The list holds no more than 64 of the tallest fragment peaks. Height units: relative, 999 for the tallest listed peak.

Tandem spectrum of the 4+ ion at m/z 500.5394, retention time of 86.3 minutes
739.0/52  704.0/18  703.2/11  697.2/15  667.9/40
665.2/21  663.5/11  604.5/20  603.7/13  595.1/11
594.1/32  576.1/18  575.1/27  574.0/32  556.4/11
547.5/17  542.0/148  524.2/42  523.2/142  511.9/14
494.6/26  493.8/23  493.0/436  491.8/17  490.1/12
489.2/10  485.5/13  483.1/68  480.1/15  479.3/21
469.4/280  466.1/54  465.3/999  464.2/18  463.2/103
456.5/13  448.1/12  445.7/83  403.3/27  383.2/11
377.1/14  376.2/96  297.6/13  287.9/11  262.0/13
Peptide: (+229.16)-ETHSALGPALQAAFK(+229.16), 0.99
Formula: C85[13C]8H149N21[15N]2O25
Monoisotopic mass: 1998.1304 Da
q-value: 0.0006
Precursor neutral mass: 1998.128 Da
Order not fixed by the main ion series: E1-G7, P8-Q11
Peak labels:
523.2,y2+
463.2,b7++
376.2,y1+
739.0,b13++
524.2,y2+ iso1
667.9,b11++
594.1,y3+
665.2,y4+
377.1,y1+ iso1
595.1,y3+ iso1

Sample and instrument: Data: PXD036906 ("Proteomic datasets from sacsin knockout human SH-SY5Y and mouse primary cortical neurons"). Species of origin: Mus musculus. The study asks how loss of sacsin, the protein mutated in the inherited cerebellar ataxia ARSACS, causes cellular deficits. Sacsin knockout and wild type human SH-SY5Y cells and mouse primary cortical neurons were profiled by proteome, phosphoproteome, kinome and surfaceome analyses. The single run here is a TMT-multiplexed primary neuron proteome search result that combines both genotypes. The digestion used trypsin. Method used for fragmentation: CID. MS2 resolution: low (0.5 m/z tolerance).